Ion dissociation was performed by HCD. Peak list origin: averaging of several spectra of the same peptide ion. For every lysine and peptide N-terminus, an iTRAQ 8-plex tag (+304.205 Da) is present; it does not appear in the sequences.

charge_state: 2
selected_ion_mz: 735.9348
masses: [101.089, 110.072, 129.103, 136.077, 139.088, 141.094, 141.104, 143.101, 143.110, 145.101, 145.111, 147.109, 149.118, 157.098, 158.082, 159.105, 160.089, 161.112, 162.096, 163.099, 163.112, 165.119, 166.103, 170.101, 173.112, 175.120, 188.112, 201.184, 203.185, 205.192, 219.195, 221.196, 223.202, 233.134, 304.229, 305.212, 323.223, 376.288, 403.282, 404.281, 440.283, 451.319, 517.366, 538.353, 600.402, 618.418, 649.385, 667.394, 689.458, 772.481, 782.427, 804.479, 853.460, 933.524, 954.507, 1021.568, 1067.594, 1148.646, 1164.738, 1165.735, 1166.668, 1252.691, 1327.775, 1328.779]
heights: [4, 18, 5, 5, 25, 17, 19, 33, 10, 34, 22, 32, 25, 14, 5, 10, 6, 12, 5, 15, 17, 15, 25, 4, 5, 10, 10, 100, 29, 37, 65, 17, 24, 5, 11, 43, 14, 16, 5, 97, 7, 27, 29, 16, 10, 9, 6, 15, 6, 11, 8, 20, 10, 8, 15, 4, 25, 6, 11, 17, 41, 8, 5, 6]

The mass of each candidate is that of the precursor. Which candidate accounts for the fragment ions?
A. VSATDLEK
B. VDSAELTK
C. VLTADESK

Candidate C: VLTADESK.

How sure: 99%
Identified fragments:
305.212,whole tag
376.288,a1
404.281,b1
451.319,y1
517.366,b2
538.353,y2
600.402,b3-18
618.418,b3
649.385,y3-18
667.394,y3
689.458,b4
782.427,y4
804.479,b5
853.460,y5
933.524,b6
954.507,y6
1067.594,y7